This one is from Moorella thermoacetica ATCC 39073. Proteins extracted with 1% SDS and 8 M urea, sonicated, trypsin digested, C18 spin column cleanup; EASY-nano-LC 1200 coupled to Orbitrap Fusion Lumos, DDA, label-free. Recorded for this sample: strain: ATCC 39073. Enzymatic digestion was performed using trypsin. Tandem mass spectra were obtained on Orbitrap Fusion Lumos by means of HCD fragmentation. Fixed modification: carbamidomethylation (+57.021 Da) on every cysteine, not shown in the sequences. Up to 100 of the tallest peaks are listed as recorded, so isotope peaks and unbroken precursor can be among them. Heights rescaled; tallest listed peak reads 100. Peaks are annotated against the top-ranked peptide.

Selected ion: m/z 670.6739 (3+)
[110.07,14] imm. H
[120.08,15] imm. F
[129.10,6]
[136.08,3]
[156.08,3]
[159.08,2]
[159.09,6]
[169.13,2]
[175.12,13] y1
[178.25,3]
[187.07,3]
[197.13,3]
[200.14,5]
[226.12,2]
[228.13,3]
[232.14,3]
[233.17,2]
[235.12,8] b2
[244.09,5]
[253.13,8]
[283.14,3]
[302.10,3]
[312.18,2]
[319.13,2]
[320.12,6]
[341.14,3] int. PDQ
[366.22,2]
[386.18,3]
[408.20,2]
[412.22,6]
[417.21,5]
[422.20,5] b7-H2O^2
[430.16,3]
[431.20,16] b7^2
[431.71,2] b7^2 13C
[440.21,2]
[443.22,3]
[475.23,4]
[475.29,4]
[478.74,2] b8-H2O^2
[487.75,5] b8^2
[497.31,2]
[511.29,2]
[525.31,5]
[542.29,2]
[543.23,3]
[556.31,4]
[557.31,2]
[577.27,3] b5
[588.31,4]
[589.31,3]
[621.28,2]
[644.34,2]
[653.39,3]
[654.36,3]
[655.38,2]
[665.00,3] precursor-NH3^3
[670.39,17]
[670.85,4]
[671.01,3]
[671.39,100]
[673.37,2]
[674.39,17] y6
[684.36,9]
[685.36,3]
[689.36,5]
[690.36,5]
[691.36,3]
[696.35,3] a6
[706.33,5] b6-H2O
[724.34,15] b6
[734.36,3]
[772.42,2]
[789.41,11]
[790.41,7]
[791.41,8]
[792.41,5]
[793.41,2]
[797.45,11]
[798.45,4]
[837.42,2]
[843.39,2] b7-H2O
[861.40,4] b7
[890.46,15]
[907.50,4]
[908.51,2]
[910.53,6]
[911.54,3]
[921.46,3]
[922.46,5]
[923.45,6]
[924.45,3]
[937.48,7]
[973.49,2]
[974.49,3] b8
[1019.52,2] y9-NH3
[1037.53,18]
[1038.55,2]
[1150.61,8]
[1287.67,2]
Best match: HPDQVFHLFTNGTLIDR
Chance of being right: 90%
Mods: none | Backbone bonds with an ion: 7 of 16 | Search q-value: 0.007 | Measured neutral mass: 2009.000 Da
Probable co-eluting peptide: LKGEGEATWLMTTINEGR, charge 3, m/z 669.34; its peaks: y2 232.14, y4 475.23, y5 588.31, y6 689.36, y7 790.41